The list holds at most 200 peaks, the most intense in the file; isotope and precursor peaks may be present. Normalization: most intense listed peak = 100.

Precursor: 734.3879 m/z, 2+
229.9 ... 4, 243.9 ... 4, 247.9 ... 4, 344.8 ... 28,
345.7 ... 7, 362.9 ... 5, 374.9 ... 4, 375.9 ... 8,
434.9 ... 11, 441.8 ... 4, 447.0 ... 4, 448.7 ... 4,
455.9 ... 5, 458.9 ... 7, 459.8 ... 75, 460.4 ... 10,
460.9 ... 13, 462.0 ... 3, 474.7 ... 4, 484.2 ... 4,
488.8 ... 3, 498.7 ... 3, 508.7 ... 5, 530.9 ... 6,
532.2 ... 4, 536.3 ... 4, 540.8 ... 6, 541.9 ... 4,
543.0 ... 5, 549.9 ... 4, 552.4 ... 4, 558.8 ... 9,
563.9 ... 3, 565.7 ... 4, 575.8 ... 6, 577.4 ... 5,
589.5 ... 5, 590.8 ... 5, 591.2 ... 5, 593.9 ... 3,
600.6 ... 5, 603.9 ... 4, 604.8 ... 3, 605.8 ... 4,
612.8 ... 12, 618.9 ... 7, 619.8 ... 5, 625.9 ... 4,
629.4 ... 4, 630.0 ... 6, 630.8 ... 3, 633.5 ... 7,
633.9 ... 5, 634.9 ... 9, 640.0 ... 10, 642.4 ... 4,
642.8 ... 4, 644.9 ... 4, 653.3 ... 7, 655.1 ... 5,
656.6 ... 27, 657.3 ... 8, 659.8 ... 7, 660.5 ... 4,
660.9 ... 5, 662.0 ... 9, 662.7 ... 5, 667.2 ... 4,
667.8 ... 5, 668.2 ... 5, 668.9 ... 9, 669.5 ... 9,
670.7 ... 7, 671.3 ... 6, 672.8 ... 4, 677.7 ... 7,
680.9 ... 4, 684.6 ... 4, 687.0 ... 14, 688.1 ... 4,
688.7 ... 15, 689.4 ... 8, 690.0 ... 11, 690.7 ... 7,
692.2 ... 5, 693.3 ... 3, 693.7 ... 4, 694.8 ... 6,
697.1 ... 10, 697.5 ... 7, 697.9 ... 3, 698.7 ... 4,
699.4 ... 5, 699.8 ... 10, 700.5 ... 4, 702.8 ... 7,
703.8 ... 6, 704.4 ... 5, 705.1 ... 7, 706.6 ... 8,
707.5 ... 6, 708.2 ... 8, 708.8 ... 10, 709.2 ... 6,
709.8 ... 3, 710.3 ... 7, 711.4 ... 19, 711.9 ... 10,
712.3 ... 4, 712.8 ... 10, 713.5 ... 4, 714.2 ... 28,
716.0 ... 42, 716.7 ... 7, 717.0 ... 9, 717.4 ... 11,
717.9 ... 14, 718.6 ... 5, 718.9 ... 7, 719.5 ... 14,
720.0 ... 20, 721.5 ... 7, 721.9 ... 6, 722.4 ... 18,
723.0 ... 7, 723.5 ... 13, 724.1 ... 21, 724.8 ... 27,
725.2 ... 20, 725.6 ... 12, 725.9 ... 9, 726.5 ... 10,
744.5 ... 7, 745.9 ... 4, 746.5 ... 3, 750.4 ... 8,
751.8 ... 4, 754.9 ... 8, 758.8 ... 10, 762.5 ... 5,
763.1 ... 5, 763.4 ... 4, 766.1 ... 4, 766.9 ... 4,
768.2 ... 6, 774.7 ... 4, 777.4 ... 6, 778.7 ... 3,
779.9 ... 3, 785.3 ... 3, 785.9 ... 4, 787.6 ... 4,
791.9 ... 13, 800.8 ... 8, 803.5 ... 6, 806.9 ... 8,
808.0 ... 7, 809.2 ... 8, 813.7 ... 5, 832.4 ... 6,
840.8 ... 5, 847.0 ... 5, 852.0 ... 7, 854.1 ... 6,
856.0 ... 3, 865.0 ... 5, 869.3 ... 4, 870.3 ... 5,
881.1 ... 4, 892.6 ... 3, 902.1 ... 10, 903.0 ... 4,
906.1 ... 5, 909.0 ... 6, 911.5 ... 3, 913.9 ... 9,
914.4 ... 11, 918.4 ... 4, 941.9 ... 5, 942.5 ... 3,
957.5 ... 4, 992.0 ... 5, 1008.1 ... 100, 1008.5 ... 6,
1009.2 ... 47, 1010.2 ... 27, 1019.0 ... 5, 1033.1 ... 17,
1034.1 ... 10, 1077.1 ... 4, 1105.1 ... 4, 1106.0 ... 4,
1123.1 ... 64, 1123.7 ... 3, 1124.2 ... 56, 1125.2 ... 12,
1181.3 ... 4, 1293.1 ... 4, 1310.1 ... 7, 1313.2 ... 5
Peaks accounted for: no ion series assigned
Best hit: not identified
Precursor neutral mass: 1466.761 Da

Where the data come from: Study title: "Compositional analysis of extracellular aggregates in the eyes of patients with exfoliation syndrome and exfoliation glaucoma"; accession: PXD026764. The origin of the sample is Homo sapiens. Sample details: material: lens capsule; fraction: 21% acetonitrile elution step. Peptides were generated by digestion with trypsin. Precursors were fragmented using CID; instrument: Orbitrap Fusion. Fragment masses are of low resolution, good to about 0.5 m/z.